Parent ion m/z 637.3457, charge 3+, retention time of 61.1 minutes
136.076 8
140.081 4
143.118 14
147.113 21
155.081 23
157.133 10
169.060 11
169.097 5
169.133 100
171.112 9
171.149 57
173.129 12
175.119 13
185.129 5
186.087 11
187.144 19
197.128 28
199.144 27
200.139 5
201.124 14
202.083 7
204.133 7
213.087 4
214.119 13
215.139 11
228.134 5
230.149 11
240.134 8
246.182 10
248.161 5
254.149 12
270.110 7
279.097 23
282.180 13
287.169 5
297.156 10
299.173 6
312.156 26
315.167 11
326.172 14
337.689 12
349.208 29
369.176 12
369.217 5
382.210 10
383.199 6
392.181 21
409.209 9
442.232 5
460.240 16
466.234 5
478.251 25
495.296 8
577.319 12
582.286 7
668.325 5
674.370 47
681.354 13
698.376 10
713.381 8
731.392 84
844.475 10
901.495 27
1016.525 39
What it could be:
#1 VVNSLGQPVDGLGPVETTK [very strong]
Mods: none
Calculated monoisotopic mass: 1909.0157 Da
Mass error: -0.2 ppm
Matched intensity: 78%
Species: Priestia megaterium
Neutral mass: 1909.015 Da
Stretches of unproven order: N3-Q7, P8-V9
Labelled peaks:
int. LG-CO: 143.118
y1: 147.113
int. GP: 155.081
int. PV-CO: 169.133
int. LG: 171.112
a2: 171.149
int. SL-CO: 173.129
int. GQ: 186.087
int. PV: 197.128
b2: 199.144
int. SL: 201.124
int. NS: 202.083
int. VN: 214.119
int. GLG: 228.134
y2-H2O: 230.149
y2: 248.161
int. GPV: 254.149
int. NSL-H2O: 297.156
int. LGQ: 299.173
int. PVD: 312.156
int. NSL: 315.167
int. PVE: 326.172
y6^2: 337.689
y3: 349.208
int. PVDG: 369.176
b4-H2O: 382.210
y4-H2O: 460.240
y4: 478.251
b5-H2O: 495.296
y5: 577.319
y6: 674.370
b7-NH3: 681.354
b7: 698.376
y7-H2O: 713.381
y7: 731.392
y8: 844.475
y9: 901.495
y10: 1016.525

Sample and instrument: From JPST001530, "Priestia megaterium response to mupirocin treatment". Organism(s): Priestia megaterium NBRC 15308 = ATCC 14581. Enzymatic digestion was performed using trypsin. Recorded on Q Exactive.